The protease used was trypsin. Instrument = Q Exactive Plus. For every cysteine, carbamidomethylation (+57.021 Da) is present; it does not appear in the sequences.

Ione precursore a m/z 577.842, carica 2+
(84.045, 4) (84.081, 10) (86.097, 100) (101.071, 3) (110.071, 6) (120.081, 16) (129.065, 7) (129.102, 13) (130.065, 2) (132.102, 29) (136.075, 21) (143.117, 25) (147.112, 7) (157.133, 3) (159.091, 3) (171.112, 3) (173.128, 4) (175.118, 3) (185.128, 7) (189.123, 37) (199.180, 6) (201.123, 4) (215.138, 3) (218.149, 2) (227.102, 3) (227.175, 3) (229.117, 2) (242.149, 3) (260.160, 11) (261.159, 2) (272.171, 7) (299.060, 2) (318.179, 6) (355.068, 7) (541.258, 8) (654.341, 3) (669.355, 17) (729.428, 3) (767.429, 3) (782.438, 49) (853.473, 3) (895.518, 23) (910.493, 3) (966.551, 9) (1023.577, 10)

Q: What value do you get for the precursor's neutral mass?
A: Multiplying (m/z − 1.00728) by 2 gives a neutral mass of 1153.669 Da.

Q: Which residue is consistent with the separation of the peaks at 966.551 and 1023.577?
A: The residue mass of glycine (G) is 57.021, which matches the gap of 57.026.

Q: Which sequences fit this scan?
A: KPNSEIILAGI (99%)

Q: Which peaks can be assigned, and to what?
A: 86.097 [imm. L/I] | 782.438 [b7] | 189.123 [y2] | 132.102 [y1] | 895.518 [b8] | 669.355 [b6] | 260.160 [y3] | 1023.577 [b10] | 84.081 [imm. K-NH3] | 966.551 [b9] | 541.258 [internal PNSEI] | 185.128 [internal LA] | 129.065 [internal AG] | 199.180 [internal II-CO] | 84.045 [imm. E-H2O] | 242.149 [y3-H2O] | 101.071 [internal AG-CO] | 157.133 [internal LA-CO] | 171.112 [y2-H2O] | 654.341 [internal PNSEII] | 227.175 [internal II]